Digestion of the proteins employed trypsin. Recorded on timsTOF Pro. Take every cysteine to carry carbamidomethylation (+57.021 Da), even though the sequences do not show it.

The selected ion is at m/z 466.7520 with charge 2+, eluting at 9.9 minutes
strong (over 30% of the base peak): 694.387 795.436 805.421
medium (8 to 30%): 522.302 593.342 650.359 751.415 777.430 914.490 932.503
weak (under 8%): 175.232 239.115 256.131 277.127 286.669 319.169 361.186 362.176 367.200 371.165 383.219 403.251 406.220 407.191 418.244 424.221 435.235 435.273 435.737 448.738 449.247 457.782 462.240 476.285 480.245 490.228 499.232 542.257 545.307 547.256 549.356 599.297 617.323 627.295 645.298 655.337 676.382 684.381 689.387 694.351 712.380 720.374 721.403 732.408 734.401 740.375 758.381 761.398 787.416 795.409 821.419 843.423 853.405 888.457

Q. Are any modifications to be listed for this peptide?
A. No modification to report.

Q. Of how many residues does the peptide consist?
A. Residue count: 8.

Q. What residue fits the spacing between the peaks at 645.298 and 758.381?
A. For a gap of 113.083, the match is leucine or isoleucine (L/I), with residue mass 113.084.

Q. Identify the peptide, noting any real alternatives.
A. HTTASFIR
Probability: 99%

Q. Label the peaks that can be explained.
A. 239.115: b2, 407.191: int(TASF), 418.244: y3-NH3, 435.273: y3, 522.302: y4, 593.342: y5, 627.295: b6-H2O, 645.298: b6, 676.382: y6-H2O, 694.387: y6, 740.375: b7-H2O, 758.381: b7, 777.430: y7-H2O, 795.436: y7